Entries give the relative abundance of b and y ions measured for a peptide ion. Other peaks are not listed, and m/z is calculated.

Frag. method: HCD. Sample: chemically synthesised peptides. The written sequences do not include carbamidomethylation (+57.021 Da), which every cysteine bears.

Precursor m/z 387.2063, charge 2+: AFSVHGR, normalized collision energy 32
175.119 = 42 "y1+"
219.113 = 14 "b2+"
232.140 = 19 "y2+"
234.638 = 5 "y4++"
278.154 = 15 "y5++"
306.145 = 5 "b3+"
351.688 = 7 "y6++"
369.199 = 37 "y3+"
468.268 = 20 "y4+"
555.300 = 100 "y5+"
702.368 = 5 "y6+"

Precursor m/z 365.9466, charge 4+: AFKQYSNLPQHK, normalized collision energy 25
147.113 = 8 "y1+"
219.113 = 5 "b2+"
246.142 = 5 "y6+++"
255.145 = 16 "y4++"
284.172 = 22 "y2+"
311.687 = 3 "y5++"
347.208 = 2 "b3+"
368.709 = 3 "y6++"
412.230 = 12 "y3+"
414.891 = 12 "y10+++"
463.914 = 19 "y11+++"
475.266 = 4 "b4+"
493.756 = 5 "y8++"
509.283 = 100 "y4+"
557.786 = 6 "y9++"
621.833 = 4 "y10++"
622.367 = 6 "y5+"
638.330 = 1 "b5+"
736.410 = 4 "y6+"
823.442 = 3 "y7+"
839.405 = 2 "b7+"

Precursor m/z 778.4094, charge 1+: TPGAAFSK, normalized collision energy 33
147.113 = 23 "y1+"
199.108 = 24 "b2+"
234.145 = 68 "y2+"
256.129 = 33 "b3+"
327.166 = 55 "b4+"
381.213 = 100 "y3+"
398.203 = 82 "b5+"
452.250 = 86 "y4+"
523.287 = 31 "y5+"
545.272 = 45 "b6+"
580.309 = 61 "y6+"
632.304 = 16 "b7+"
677.362 = 89 "y7+"

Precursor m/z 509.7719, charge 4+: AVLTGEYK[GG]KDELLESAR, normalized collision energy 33
171.113 = 49 "b2+"
175.119 = 13 "y1+"
246.156 = 7 "y2+"
284.197 = 7 "b3+"
288.161 = 5 "y5++"
333.188 = 49 "y3+"
385.245 = 2 "b4+"
462.231 = 100 "y4+"
530.785 = 7 "y9++"
532.274 = 2 "y12+++"
551.281 = 3 "y13+++"
575.315 = 64 "y5+"
584.964 = 11 "y14+++"
622.658 = 6 "y15+++"
651.854 = 15 "y10++"
688.399 = 20 "y6+"
733.386 = 36 "y11++"
797.907 = 12 "y12++"
817.441 = 18 "y7+"
826.418 = 86 "y13++"
876.942 = 66 "y14++"
932.468 = 22 "y8+"
933.484 = 11 "y15++"
1060.563 = 23 "y9+"
1302.701 = 3 "y10+"

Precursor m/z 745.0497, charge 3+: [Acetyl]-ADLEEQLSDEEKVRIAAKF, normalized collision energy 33
166.086 = 21 "y1+"
183.113 = 5 "y3++"
229.082 = 60 "b2+"
294.181 = 35 "y2+"
342.166 = 100 "b3+"
365.218 = 13 "y3+"
436.255 = 10 "y4+"
466.806 = 3 "y8++"
471.209 = 44 "b4+"
531.327 = 6 "y9++"
549.340 = 6 "y5+"
595.848 = 10 "y10++"
600.251 = 11 "b5+"
653.362 = 12 "y11++"
696.878 = 69 "y12++"
705.441 = 25 "y6+"
753.420 = 60 "y13++"
804.509 = 19 "y7+"
817.449 = 37 "y14++"
841.394 = 3 "b7+"
881.970 = 80 "y15++"
932.604 = 17 "y8+"
946.492 = 74 "y16++"
1003.034 = 11 "y17++"
1034.531 = 4 "b18++"
1060.547 = 14 "y18++"
1061.647 = 14 "y9+"
1190.689 = 13 "y10+"
1305.716 = 10 "y11+"
1392.748 = 26 "y12+"
1505.832 = 7 "y13+"

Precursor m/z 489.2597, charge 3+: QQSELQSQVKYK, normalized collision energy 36
147.113 = 36 "y1+"
257.124 = 13 "b2+"
269.173 = 1 "y4++"
310.176 = 85 "y2+"
344.156 = 11 "b3+"
376.719 = 8 "y6++"
438.271 = 62 "y3+"
440.748 = 7 "y7++"
473.199 = 15 "b4+"
497.290 = 15 "y8++"
537.340 = 49 "y4+"
586.283 = 11 "b5+"
605.327 = 6 "y10++"
665.398 = 17 "y5+"
752.430 = 100 "y6+"
880.489 = 23 "y7+"
993.573 = 10 "y8+"

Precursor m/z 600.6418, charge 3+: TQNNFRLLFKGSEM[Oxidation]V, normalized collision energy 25
118.086 = 9 "y1+"
230.114 = 36 "b2+"
265.122 = 5 "y2+"
344.156 = 2 "b3+"
381.188 = 5 "b6++"
437.730 = 7 "b7++"
458.199 = 2 "b4+"
494.272 = 5 "b8++"
538.218 = 1 "y5+"
598.329 = 4 "y10++"
666.313 = 2 "y6+"
671.863 = 5 "y11++"
703.881 = 1 "b12++"
728.884 = 10 "y12++"
768.402 = 9 "b13++"
785.906 = 100 "y13++"
813.381 = 9 "y7+"
841.920 = 20 "b14++"
849.935 = 8 "y14++"
874.453 = 2 "b7+"
926.465 = 2 "y8+"
987.537 = 2 "b8+"
1134.605 = 2 "b9+"

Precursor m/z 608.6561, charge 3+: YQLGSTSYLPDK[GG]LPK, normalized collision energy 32
147.113 = 2 "y1+"
244.166 = 12 "y2+"
292.129 = 17 "b2+"
357.250 = 3 "y3+"
405.213 = 3 "b3+"
406.237 = 35 "y6++"
462.235 = 2 "b4+"
462.779 = 3 "y7++"
549.267 = 2 "b5+"
599.388 = 9 "y4+"
714.414 = 8 "y5+"
737.346 = 5 "b7+"
811.467 = 100 "y6+"
900.410 = 4 "b8+"
924.551 = 10 "y7+"
1087.615 = 3 "y8+"
1174.647 = 3 "y9+"

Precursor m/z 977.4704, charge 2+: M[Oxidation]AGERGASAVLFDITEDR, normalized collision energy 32
175.119 = 82 "y1+"
290.146 = 39 "y2+"
419.188 = 5 "y3+"
520.236 = 6 "y4+"
561.245 = 6 "b5+"
633.320 = 100 "y5+"
748.347 = 13 "y6+"
775.402 = 33 "y14++"
868.434 = 9 "y16++"
895.416 = 14 "y7+"
903.953 = 26 "y17++"
946.441 = 11 "b10+"
1008.500 = 17 "y8+"
1059.525 = 7 "b11+"
1107.568 = 12 "y9+"
1178.605 = 14 "y10+"
1206.594 = 5 "b12+"
1265.637 = 16 "y11+"
1321.620 = 27 "b13+"
1336.674 = 8 "y12+"
1393.696 = 26 "y13+"
1779.822 = 10 "b17+"

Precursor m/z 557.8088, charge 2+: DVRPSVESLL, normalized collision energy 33
132.102 = 51 "y1+"
215.103 = 9 "b2+"
245.186 = 31 "y2+"
327.682 = 2 "b6++"
332.218 = 3 "y3+"
371.204 = 24 "b3+"
392.203 = 12 "b7++"
435.719 = 21 "b8++"
492.261 = 2 "b9++"
555.289 = 11 "b5+"
654.357 = 33 "b6+"
783.400 = 51 "b7+"
870.432 = 100 "b8+"
900.515 = 2 "y8+"
983.516 = 28 "b9+"

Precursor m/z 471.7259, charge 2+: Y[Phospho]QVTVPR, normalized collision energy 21
175.119 = 3 "y1+"
272.172 = 83 "y2+"
350.211 = 4 "y6++"
371.240 = 28 "y3+"
372.096 = 78 "b2+"
471.164 = 29 "b3+"
472.288 = 100 "y4+"
571.356 = 91 "y5+"
572.212 = 13 "b4+"
671.280 = 8 "b5+"
699.415 = 2 "y6+"